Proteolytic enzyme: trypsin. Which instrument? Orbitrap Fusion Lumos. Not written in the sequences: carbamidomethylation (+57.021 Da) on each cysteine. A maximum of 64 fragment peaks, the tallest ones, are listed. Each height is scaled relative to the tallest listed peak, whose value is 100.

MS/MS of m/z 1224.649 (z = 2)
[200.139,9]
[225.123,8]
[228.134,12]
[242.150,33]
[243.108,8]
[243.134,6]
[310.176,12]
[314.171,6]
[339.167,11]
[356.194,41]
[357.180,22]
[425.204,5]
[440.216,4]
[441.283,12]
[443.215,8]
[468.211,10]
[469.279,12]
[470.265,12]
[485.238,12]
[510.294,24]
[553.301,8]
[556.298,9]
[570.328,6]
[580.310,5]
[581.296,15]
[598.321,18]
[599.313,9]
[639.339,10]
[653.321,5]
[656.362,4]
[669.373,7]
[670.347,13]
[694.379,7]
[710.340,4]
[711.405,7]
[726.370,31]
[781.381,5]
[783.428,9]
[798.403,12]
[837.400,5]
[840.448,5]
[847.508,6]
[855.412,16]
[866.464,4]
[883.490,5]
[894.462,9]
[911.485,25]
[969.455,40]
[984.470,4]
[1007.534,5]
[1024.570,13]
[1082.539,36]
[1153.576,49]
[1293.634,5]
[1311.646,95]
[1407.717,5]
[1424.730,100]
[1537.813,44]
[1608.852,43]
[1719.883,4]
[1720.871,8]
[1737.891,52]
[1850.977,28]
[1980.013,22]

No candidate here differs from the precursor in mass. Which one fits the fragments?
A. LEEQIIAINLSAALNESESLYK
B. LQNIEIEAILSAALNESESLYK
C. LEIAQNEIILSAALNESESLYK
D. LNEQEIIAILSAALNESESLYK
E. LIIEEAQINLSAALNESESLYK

Best fit: B

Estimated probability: 99%
Peak identities: [(200.139, "int NI-CO"), (225.123, "b2-NH3"), (228.134, "int NI"), (242.150, "b2"), (243.108, "int QN"), (243.134, "int IE"), (310.176, "y2"), (314.171, "int IEA"), (339.167, "b3-NH3"), (356.194, "b3"), (357.180, "int NIE"), (441.283, "a4"), (443.215, "int EIEA"), (469.279, "b4"), (470.265, "int NIEI"), (485.238, "int QNIE"), (510.294, "y4"), (570.328, "a5"), (580.310, "b5-H2O"), (581.296, "b5-NH3"), (598.321, "b5"), (639.339, "y5"), (694.379, "b6-NH3"), (711.405, "b6"), (726.370, "y6"), (837.400, "y7-H2O"), (840.448, "b7"), (855.412, "y7"), (883.490, "a8"), (894.462, "b8-NH3"), (911.485, "b8"), (969.455, "y8"), (1007.534, "b9-NH3"), (1024.570, "b9"), (1082.539, "y9"), (1153.576, "y10"), (1293.634, "y12-H2O"), (1311.646, "y12"), (1424.730, "y13"), (1537.813, "y14"), (1608.852, "y15"), (1719.883, "y16-H2O"), (1720.871, "y16-NH3"), (1737.891, "y16"), (1850.977, "y17"), (1980.013, "y18")]